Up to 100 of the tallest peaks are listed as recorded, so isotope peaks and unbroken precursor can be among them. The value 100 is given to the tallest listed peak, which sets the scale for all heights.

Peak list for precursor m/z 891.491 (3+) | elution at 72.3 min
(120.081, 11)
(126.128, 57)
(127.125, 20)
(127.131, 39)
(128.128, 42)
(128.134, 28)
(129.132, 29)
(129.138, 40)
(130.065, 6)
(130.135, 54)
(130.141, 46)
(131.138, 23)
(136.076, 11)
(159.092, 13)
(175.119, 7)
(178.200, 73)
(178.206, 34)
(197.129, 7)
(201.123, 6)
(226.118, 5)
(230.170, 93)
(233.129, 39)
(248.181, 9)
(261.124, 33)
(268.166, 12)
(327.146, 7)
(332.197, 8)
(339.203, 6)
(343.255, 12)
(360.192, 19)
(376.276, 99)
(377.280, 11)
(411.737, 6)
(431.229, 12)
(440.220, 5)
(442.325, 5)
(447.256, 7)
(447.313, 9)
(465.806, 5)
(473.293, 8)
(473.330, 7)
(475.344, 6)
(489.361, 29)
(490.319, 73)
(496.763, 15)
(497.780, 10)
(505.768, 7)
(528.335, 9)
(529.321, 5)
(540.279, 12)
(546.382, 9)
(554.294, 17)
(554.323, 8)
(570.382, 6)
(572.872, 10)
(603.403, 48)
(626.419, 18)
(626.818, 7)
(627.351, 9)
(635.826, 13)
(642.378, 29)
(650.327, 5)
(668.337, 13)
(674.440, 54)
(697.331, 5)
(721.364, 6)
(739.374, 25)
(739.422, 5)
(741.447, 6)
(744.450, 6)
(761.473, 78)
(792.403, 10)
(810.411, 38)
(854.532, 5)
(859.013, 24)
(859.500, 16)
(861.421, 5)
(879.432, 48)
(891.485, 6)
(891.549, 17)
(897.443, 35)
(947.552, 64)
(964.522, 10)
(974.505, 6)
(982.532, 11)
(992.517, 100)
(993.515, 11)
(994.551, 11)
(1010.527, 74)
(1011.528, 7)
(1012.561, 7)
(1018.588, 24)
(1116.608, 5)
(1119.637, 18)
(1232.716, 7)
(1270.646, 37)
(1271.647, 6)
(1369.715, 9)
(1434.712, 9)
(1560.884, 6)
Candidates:
1. SLTHTQAASLPYVALTAWSAINK[TMT6plex] (prob. 99%)
Molecular formula: C119[13C]4H195N30[15N]O35
Protein: NAD(P)H oxidoreductase RTN4IP1, mitochondrial (Rtn4ip1, Q924D0)
Species: Mus musculus
Measured neutral mass: 2671.451 Da
Residues whose order the peaks leave open: S1-L2, T3-T5
What each peak is:
ion	m/z
reporter	126.13
reporter	127.13
reporter	127.13
reporter	128.13
reporter	128.13
reporter	129.13
reporter	129.14
reporter	130.14
reporter	130.14
reporter	131.14
imm. Y	136.08
imm. W	159.09
b2	201.12
intact tag	230.17
internal PY-28	233.13
internal PY	261.12
internal PYV	360.19
y1	376.28
y1 iso1	377.28
internal PYVA	431.23
b9-18^2	440.22
y2-17	473.29
y2	490.32
b10-18^2	496.76
b10^2	505.77
b5	540.28
b11^2	554.29
y3	603.40
b12-18^2	626.82
b12^2	635.83
b6-18	650.33
b6	668.34
y4	674.44
b7-18	721.36
b7	739.37
y5-17	744.45
y5	761.47
b8-18	792.40
b8	810.41
b9-18	879.43
b9	897.44
y6	947.55
a10	982.53
b10-18	992.52
b10-18 iso1	993.52
y17-17^2	994.55
b10	1010.53
b10 iso1	1011.53
y7	1018.59
y8	1119.64
y9	1232.72
b12	1270.65
b12 iso1	1271.65
b13	1369.72

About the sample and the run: Organism of origin: Mus musculus. The sample: run type: fraction series; material: liver; genotype: Hlcs floxed; time: 24 h fasted; tmt mix: eGFP-injected control and iCre-injected Hlcs liver knockout; fraction: 12. Protein digestion was performed with trypsin. Spectra were recorded on Orbitrap Fusion Lumos using HCD fragmentation.